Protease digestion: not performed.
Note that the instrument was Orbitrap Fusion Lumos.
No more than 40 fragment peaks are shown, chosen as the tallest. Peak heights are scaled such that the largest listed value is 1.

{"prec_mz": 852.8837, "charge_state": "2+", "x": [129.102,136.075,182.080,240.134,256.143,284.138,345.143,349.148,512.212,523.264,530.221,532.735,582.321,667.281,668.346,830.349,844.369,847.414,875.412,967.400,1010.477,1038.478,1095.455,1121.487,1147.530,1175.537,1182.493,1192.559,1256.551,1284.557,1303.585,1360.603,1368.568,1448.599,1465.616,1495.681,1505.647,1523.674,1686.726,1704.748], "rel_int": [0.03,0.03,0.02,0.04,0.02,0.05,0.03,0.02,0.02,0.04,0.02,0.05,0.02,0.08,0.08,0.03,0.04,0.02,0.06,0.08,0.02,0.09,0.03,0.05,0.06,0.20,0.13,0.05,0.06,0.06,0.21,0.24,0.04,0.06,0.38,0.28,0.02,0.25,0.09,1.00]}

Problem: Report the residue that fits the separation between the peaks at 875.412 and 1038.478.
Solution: The step is 163.066; tyrosine (Y) has residue mass 163.063 and matches it.

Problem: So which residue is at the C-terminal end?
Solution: The residue is tyrosine (Y).

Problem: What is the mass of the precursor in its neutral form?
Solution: A neutral mass of 1703.753 Da follows from (m/z − 1.00728) × 2.

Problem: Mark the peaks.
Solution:
mz,ion
182.08,y1
345.14,y2
530.22,y4
667.28,y5
830.35,y6
967.40,y7
1095.46,y8
1182.49,y9
1368.57,y10
1465.62,y11
240.13,b2
523.26,b4
875.41,b7
1038.48,b8
1175.54,b9
1303.59,b10
1360.60,b11
1523.67,b12
512.21,y4-H2O
1448.60,y11-NH3
1505.65,b12-H2O
847.41,a7
1010.48,a8
1147.53,a9
1495.68,a12
844.37,p-NH3^2+
1704.75,p
256.14,int PW-CO
284.14,int PW
349.15,int QGY
136.08,imm Y

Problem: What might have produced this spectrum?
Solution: [-17.0265]-QKPWSQHYHQGYY
Reliability: confident